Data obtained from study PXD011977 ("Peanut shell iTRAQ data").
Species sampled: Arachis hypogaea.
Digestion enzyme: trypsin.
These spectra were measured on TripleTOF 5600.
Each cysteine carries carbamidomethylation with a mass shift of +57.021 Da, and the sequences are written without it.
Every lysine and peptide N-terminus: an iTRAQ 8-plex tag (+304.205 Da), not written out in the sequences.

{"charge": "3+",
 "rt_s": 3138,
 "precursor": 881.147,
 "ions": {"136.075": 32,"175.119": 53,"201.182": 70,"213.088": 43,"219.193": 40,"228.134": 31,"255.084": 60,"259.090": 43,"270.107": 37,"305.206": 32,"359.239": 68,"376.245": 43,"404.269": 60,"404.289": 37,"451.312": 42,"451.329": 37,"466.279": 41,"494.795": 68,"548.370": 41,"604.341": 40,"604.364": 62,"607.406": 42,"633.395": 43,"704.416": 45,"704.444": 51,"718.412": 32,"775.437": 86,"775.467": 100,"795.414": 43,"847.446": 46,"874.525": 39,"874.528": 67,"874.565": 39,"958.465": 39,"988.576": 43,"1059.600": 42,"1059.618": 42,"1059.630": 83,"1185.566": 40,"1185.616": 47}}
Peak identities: 136.075 immonium Y; 175.119 y1; 228.134 AVG internal; 359.239 y3; 548.370 a3; 633.395 b4; 704.416 b5; 775.467 b6; 795.414 y7; 847.446 y18-NH3^2+; 874.528 b7; 958.465 y8; 988.576 b9; 1059.618 b10
First choice: VATGAAVGGAIGGAVGAVYGTYDAIR (confidence 0.90)
Elemental formula: C110[13C]7H189N32[15N]O36
Explained intensity: 36%